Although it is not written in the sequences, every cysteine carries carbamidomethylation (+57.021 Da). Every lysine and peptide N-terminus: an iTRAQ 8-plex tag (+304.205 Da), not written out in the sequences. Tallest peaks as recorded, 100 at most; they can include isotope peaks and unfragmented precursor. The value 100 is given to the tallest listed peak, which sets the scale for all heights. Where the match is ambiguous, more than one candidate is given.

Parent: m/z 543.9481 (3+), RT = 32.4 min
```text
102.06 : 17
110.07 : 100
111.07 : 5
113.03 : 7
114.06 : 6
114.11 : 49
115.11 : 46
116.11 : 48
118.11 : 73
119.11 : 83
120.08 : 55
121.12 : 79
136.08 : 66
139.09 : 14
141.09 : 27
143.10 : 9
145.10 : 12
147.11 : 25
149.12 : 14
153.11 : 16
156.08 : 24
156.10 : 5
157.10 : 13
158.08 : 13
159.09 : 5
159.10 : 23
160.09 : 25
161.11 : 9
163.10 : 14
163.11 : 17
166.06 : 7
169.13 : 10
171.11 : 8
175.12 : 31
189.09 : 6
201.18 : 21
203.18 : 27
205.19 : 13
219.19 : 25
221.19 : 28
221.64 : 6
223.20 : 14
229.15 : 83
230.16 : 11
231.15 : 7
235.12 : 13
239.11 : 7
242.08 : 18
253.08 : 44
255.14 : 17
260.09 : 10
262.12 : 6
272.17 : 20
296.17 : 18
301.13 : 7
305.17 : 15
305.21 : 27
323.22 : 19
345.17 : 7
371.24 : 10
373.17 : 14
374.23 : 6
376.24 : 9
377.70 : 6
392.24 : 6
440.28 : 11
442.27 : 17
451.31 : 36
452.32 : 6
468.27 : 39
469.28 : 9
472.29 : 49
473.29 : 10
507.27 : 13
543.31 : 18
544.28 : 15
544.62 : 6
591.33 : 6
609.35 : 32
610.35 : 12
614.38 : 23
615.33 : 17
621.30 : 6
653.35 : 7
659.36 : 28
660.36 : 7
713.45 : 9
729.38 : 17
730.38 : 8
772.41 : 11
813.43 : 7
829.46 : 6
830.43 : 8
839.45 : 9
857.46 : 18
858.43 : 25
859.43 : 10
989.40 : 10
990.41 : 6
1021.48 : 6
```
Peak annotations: [(175.12, "y1"), (272.17, "y2"), (371.24, "y3"), (472.29, "y4"), (609.35, "y5"), (305.17, "y5^2"), (772.41, "y6"), (468.27, "b1"), (615.33, "b2"), (729.38, "b3"), (858.43, "b4"), (1021.48, "b5"), (255.14, "y2-NH3"), (591.33, "y5-H2O"), (296.17, "y5-H2O^2"), (377.70, "y6-H2O^2"), (621.30, "b7-H2O^2"), (440.28, "a1"), (830.43, "a4"), (102.06, "immonium E"), (110.07, "immonium H"), (136.08, "immonium Y"), (114.11, "reporter"), (115.11, "reporter"), (116.11, "reporter"), (118.11, "reporter"), (119.11, "reporter"), (121.12, "reporter"), (111.07, "immonium H+i"), (469.28, "b1+i"), (473.29, "y4+i"), (610.35, "y5+i"), (730.38, "b3+i"), (859.43, "b4+i")]
Potential peptides:
#1 YFNEYHTVPR	confident
Modified residues: only the fixed ones
Elemental formula: C69[13C]7H108N19[15N]O20
Monoisotopic mass: 1628.8254 Da
Share of listed intensity explained: 48%
Bonds covered: 9 of 9
Protein match: Chitin-binding type-2 domain-containing protein (C7M84_008580, A0A3R7PPG5)
Protein positions: 70-79
Organism: Penaeus vannamei
Precursor neutral mass: 1628.822 Da

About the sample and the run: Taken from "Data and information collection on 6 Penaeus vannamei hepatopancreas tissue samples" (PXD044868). Sample origin: Penaeus vannamei. Hepatopancreas protein extraction, iTRAQ labelling of pooled subgroups (3 per group), LC-MS/MS on a Q Exactive HF. Recorded for this sample: material: hepatopancreas; treatment: white spot syndrome virus infection; time: 12 h post infection. Protease used: trypsin. The mass spectrometer used for acquisition was Q Exactive HF.